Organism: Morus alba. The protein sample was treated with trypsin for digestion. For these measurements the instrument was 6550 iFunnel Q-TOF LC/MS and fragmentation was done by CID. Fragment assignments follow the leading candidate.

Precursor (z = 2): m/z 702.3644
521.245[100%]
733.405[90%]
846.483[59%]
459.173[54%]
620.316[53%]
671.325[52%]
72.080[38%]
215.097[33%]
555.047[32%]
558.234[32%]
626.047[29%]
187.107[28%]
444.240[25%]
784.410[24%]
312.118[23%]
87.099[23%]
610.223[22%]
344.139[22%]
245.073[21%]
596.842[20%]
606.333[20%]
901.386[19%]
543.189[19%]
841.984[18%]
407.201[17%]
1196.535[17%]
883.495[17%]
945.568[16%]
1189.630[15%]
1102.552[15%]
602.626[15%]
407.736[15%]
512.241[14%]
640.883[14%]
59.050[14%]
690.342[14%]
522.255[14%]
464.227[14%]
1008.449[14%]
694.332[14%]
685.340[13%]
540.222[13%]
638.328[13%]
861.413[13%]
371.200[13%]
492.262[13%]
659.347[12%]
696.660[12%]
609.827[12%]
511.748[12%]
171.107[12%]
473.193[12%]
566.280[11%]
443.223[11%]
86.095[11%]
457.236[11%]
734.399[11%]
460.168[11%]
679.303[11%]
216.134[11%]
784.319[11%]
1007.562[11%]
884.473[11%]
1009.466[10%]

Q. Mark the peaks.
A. {"y3 +MTR": 407.201, "y4 +G": 464.227, "y5 +G": 521.245, "y6 +V": 620.316, "y7 +L": 733.405, "y8 +L": 846.483, "y9 +V": 945.568, "y11 +DE": 1189.630, "b4": 459.173, "b5 +V": 558.234, "b6 +L": 671.325, "b7 +L": 784.410, "b3-18": 312.118, "b5-18": 540.222, "a2": 187.107, "immonium V": 72.080, "immonium L/I": 86.095}

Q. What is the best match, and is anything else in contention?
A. {"DVDEVLLVGGMTR": 0.99}

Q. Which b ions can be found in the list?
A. b4, b5, b6 and b7.